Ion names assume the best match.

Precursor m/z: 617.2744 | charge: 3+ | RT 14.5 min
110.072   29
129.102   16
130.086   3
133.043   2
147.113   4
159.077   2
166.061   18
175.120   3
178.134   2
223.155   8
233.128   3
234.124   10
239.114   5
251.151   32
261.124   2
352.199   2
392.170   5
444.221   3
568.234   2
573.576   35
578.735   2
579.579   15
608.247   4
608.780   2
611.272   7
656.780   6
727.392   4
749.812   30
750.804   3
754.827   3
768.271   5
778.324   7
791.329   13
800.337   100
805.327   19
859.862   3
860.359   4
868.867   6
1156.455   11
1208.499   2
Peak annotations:
| m/z | ion |
|---|---|
| 175.12 | y1 |
| 392.17 | y3 |
| 608.25 | y5 |
| 768.27 | y6 |
| 1156.46 | y9 |
| 578.74 | y9^2 |
| 656.78 | y10^2 |
| 749.81 | y12^2 |
| 800.34 | y13^2 |
| 868.87 | y14^2 |
| 579.58 | y14^3 |
| 251.15 | b2 |
| 352.20 | b3 |
| 791.33 | y13-18^2 |
| 859.86 | y14-18^2 |
| 860.36 | y14-17^2 |
| 223.16 | a2 |
| 611.27 | p-18^3 |
| 159.08 | int TG |
| 233.13 | int PY-28 |
| 239.11 | int HT |
| 261.12 | int PY |
| 444.22 | int TGER |
| 110.07 | Imm-H |
| 133.04 | Imm-C(cam) |
Putative IDs:
- IHTGERPYQC(cam)SEC(cam)GR (confidence 99%)
Modifications: carbamidomethylation on C10 and carbamidomethylation on C13
Monoisotopic mass: 1848.7996 Da
Mass error: +1.0 ppm
Share of listed intensity explained: 70%
Backbone bonds with an ion: 9 of 14

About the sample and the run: Conditions of this sample: run type: standard. Which fragmentation method? HCD. Origin: chemical peptide synthesis.